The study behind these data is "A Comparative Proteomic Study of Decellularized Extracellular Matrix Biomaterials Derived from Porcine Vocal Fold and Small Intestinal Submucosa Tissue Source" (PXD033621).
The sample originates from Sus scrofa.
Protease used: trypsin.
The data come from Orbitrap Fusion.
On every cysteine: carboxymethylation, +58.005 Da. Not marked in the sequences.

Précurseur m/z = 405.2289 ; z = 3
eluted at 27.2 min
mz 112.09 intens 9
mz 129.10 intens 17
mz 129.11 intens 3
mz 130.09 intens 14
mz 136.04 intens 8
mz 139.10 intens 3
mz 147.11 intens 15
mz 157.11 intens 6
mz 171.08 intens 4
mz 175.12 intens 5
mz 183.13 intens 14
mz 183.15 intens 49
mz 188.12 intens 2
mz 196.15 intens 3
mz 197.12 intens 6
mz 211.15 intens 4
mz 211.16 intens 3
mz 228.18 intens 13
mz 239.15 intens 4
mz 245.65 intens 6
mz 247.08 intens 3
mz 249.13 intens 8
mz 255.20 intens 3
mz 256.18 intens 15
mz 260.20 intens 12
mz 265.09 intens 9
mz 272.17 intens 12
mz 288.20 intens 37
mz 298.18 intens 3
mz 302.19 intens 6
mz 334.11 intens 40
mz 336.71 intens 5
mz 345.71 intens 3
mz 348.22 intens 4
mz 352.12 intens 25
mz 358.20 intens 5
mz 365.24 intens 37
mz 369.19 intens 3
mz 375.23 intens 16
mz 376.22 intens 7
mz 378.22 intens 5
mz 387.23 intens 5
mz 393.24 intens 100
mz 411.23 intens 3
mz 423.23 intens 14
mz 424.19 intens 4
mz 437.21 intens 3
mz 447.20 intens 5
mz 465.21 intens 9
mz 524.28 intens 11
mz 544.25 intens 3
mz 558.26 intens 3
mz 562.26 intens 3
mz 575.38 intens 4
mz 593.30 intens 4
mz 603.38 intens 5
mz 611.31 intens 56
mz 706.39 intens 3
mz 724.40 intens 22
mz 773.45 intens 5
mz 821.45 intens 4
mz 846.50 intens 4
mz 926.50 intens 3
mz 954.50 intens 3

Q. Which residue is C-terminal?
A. K, that is, lysine.

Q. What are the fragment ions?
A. y1 at 147.11 | y2 at 260.20 | y3 at 423.23 | y4 at 524.28 | y5 at 611.31 | y6 at 724.40 | y7 at 821.45 | y7^2 at 411.23 | b2 at 256.18 | b3 at 393.24 | b3^2 at 197.12 | b4^2 at 245.65 | b5 at 603.38 | b5^2 at 302.19 | b6^2 at 345.71 | b8 at 954.50 | y1-18 at 129.10 | y1-17 at 130.09 | y5-18 at 593.30 | y6-18 at 706.39 | b2-17 at 239.15 | b3-18 at 375.23 | b3-17 at 376.22 | b3-18^2 at 188.12 | b6-18^2 at 336.71 | b7-18 at 773.45 | b7-18^2 at 387.23 | a1 at 129.11 | a2 at 228.18 | a3 at 365.24 | a5 at 575.38 | a8 at 926.50 | internal PI-28 at 183.15 | internal PI at 211.15 | internal TM(+31.99)-18 at 247.08 | internal TM(+31.99) at 265.09 | internal PIS at 298.18 | internal STM(+31.99)-18 at 334.11 | internal STM(+31.99) at 352.12 | internal ISTM(+31.99) at 465.21 | internal PISTM(+31.99) at 562.26 | Imm-R-17 at 112.09

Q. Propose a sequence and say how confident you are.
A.
* RVHPISTM(+31.99)IK [90%]